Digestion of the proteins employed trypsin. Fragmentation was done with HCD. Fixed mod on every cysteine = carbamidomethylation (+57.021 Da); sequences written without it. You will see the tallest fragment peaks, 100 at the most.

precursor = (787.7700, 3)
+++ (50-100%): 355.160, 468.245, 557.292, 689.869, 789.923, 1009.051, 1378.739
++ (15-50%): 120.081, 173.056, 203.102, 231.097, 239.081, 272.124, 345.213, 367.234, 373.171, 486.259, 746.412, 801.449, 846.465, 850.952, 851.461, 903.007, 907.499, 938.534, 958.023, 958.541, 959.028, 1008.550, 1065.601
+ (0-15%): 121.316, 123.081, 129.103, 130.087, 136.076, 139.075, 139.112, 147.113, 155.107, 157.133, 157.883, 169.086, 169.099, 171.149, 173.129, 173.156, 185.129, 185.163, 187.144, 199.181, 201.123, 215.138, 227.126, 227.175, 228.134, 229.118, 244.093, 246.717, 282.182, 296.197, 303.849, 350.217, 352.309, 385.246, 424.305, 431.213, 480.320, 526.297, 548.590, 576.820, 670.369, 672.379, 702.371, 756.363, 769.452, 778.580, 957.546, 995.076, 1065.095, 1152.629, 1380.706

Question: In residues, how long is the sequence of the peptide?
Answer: The peptide is 21 residues long.

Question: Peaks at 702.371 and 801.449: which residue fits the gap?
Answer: Between the peaks lies a gap of 99.078, matching valine (V), for which the residue mass is 99.068.

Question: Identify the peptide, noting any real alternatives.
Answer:
1. [Carbamyl]-EVTLALLSLPETHLVTQQPTK [high, 99%]

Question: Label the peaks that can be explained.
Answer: 147.11 [y1 +K], 345.21 [y3 +PT], 702.37 [y6 +TQQ], 801.45 [y7 +V], 526.30 [y9²⁺ +HL], 1152.63 [y10 +T], 576.82 [y10²⁺], 1378.74 [y12 +PE], 689.87 [y12²⁺], 746.41 [y13²⁺ +L], 789.92 [y14²⁺ +S], 846.47 [y15²⁺ +L], 903.01 [y16²⁺ +L], 938.53 [y17²⁺ +A], 995.08 [y18²⁺ +L], 173.06 [b1 +[Carbamyl]-E], 272.12 [b2 +V], 373.17 [b3 +T], 486.26 [b4 +L], 557.29 [b5 +A], 670.37 [b6 +L], 1009.05 [b18²⁺], 129.10 [y1-H2O], 130.09 [y1-NH3], 228.13 [y4-H2O²⁺], 355.16 [b3-H2O], 468.25 [b4-H2O], 157.13 [internal-LA-CO], 173.13 [internal-VT-CO], 185.13 [internal-LA], 187.14 [internal-TL-CO], 199.18 [internal-LL-CO], 201.12 [internal-VT], 203.10 [internal-ET-CO], 215.14 [internal-TL], 227.18 [internal-LL], 231.10 [internal-ET], 350.22 [internal-HLV], 385.25 [internal-VTLA]